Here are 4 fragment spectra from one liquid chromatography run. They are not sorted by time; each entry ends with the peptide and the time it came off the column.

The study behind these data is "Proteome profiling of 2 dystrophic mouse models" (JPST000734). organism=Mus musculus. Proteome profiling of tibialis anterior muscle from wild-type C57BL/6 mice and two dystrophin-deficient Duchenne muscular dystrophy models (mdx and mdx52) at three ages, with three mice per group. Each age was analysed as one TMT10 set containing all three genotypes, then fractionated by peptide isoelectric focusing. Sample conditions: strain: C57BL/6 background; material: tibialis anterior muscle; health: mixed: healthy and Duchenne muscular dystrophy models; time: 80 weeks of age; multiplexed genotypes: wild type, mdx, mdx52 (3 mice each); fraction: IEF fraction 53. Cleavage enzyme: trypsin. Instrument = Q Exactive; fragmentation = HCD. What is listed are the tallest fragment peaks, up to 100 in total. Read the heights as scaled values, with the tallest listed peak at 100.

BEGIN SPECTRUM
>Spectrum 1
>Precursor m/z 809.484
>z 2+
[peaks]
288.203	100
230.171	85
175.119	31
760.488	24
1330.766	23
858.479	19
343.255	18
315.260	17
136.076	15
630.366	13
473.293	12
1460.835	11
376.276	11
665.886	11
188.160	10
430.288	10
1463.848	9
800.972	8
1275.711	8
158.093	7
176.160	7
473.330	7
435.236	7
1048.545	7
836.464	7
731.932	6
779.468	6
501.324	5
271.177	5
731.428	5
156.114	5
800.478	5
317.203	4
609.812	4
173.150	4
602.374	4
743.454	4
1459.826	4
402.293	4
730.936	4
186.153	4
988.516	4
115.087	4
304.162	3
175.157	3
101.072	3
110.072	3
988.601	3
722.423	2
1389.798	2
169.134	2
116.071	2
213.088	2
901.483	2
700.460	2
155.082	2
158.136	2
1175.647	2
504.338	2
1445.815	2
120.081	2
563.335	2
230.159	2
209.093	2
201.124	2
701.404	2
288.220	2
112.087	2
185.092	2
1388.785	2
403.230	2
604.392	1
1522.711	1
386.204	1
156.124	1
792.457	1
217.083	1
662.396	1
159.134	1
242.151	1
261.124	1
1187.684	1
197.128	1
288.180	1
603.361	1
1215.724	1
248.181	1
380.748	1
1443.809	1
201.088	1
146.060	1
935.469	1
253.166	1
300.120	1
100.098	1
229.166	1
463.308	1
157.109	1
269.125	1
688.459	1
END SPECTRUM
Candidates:
- [+229.1629]-LSAELDK[+229.1629]DLR (confidence 0.99)
Annotated peaks: 288.203 [y2] | 230.171 [tag ion] | 175.119 [y1] | 760.488 [y4] | 1330.766 [b8] | 858.479 [b6] | 343.255 [b1] | 315.260 [a1] | 630.366 [b4] | 473.293 [int(DK[+229.1629])] | 665.886 [b8(2+)] | 430.288 [b2] | 800.972 [precursor-NH3(2+)] | 1275.711 [y9] | 158.093 [y1-NH3] | 473.330 [a3] | 501.324 [b3] | 271.177 [y2-NH3] | 800.478 [precursor-H2O(2+)] | 602.374 [a4] | 743.454 [b5] | 402.293 [a2] | 988.601 [y6] | 722.423 [b9(2+)] | 701.404 [int(LDK[+229.1629]D)] | 112.087 [R-NH3 immonium] | 403.230 [y3] | 386.204 [y3-NH3] | 201.088 [int(AE)] | 157.109 [y1-H2O]
tR = 39.8 min

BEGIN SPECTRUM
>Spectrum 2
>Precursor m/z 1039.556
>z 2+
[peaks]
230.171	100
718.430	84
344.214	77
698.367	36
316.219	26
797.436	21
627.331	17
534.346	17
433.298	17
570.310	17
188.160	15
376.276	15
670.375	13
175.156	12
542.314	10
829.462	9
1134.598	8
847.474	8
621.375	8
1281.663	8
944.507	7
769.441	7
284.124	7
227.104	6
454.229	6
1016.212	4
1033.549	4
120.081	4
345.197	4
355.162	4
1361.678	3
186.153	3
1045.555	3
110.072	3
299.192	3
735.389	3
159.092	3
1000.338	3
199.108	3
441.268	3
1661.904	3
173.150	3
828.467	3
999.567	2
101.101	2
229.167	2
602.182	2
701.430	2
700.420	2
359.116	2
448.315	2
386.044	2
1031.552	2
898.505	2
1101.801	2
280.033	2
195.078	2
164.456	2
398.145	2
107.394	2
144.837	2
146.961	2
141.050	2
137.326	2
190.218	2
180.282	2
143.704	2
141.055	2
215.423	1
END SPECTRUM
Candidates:
- [+229.1629]-NPEGAVFTWEPSTGK[+229.1629] (confidence 0.99)
Annotated peaks: 230.171 [tag ion] | 718.430 [y5] | 344.214 [b1] | 698.367 [b5] | 316.219 [a1] | 797.436 [b6] | 627.331 [b4] | 534.346 [y3] | 433.298 [y2] | 570.310 [b3] | 376.276 [y1] | 670.375 [a5] | 542.314 [a3] | 829.462 [y6-H2O] | 1134.598 [y8] | 847.474 [y6] | 621.375 [y4] | 1281.663 [y9] | 944.507 [b7] | 769.441 [a6] | 284.124 [int(PEG)] | 227.104 [int(PE)] | 454.229 [int(PEGAV)] | 1033.549 [y7] | 120.081 [F immonium] | 355.162 [int(PEGA)] | 1045.555 [b8] | 159.092 [W immonium] | 199.108 [int(PE-CO)] | 441.268 [b2] | 700.420 [y5-H2O]
tR = 49.8 min

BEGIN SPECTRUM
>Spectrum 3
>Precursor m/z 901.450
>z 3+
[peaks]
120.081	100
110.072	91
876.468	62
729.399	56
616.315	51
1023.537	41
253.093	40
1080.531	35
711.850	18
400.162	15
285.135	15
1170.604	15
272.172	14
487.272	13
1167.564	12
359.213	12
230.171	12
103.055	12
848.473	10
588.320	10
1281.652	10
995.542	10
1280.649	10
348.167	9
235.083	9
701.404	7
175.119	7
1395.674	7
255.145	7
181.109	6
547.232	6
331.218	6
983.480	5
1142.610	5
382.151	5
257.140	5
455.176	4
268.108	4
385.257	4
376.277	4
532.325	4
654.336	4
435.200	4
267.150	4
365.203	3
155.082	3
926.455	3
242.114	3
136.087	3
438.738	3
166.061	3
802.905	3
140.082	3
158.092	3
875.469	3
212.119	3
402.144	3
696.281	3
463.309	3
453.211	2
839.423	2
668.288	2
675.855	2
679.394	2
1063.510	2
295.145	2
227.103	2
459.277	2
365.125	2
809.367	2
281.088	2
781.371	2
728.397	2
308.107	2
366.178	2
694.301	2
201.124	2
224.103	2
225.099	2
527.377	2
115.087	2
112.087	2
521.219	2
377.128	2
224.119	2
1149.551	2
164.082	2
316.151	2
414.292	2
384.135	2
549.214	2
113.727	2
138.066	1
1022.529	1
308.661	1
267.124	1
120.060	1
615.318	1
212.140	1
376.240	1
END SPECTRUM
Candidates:
- [+229.1629]-EQELFFFHDLSPGSC[+57.0215]FFLPR (confidence 0.99)
Annotated peaks: 120.081 [F immonium] | 110.072 [H immonium] | 876.468 [b5] | 729.399 [b4] | 616.315 [b3] | 1023.537 [b6] | 253.093 [int(HD)] | 1080.531 [y9] | 711.850 [b9(2+)] | 400.162 [int(FHD)] | 285.135 [int(FH)] | 1170.604 [b7] | 272.172 [y2] | 487.272 [b2] | 1167.564 [y10] | 359.213 [b1] | 230.171 [tag ion] | 848.473 [a5] | 588.320 [a3] | 1281.652 [y11 iso1] | 995.542 [a6] | 1280.649 [y11] | 701.404 [a4] | 175.119 [y1] | 1395.674 [y12] | 255.145 [y2-NH3] | 547.232 [int(FFHD)] | 331.218 [a1] | 983.480 [y8] | 1142.610 [a7] | 257.140 [int(FH-CO)] | 455.176 [int(C[+57.0215]FF)] | 385.257 [y3] | 532.325 [y4] | 654.336 [b8(2+)] | 267.150 [int(FF-CO)] | 155.082 [int(PG)] | 926.455 [y7] | 242.114 [int(SPG)] | 802.905 [b11-H2O(2+)] | 158.092 [y1-NH3] | 402.144 [int(PGSC[+57.0215])] | 696.281 [int(PGSC[+57.0215]FF)] | 453.211 [int(HDLS)] | 839.423 [y6] | 679.394 [y5] | 1063.510 [y9-NH3] | 295.145 [int(FF)] | 459.277 [a2] | 308.107 [int(C[+57.0215]F)] | 366.178 [int(HDL)] | 201.124 [int(LS)] | 224.103 [int(SPG-H2O)] | 225.099 [int(HD-CO)] | 112.087 [R-NH3 immonium] | 1149.551 [y10-H2O] | 316.151 [int(DLS)] | 549.214 [int(PGSC[+57.0215]F)]
tR = 58.9 min

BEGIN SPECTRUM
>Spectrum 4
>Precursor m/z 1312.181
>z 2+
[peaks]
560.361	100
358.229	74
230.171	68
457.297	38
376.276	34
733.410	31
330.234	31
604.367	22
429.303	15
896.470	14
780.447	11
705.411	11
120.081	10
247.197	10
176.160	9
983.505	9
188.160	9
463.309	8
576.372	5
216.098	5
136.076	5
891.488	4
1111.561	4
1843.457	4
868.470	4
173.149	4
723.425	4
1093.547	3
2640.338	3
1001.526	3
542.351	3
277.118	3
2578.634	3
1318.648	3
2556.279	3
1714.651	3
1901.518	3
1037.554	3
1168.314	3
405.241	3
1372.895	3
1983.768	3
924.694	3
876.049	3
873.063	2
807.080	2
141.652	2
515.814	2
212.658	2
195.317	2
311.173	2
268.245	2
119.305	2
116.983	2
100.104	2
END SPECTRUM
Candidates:
- [+229.1629]-QVFEYSQISQFEQGYPSK[+229.1629] (confidence 0.99)
Annotated peaks: 560.361 [y3] | 358.229 [b1] | 230.171 [tag ion] | 457.297 [b2] | 376.276 [y1] | 733.410 [b4] | 330.234 [a1] | 604.367 [b3] | 429.303 [a2] | 896.470 [b5] | 780.447 [y5] | 705.411 [y4-H2O] | 120.081 [F immonium] | 983.505 [b6] | 463.309 [y2] | 576.372 [a3] | 216.098 [int(SQ)] | 136.076 [Y immonium] | 1111.561 [b7] | 723.425 [y4] | 1093.547 [b7-H2O] | 542.351 [y3-H2O] | 277.118 [int(FE)] | 1037.554 [y7]
tR = 52.7 min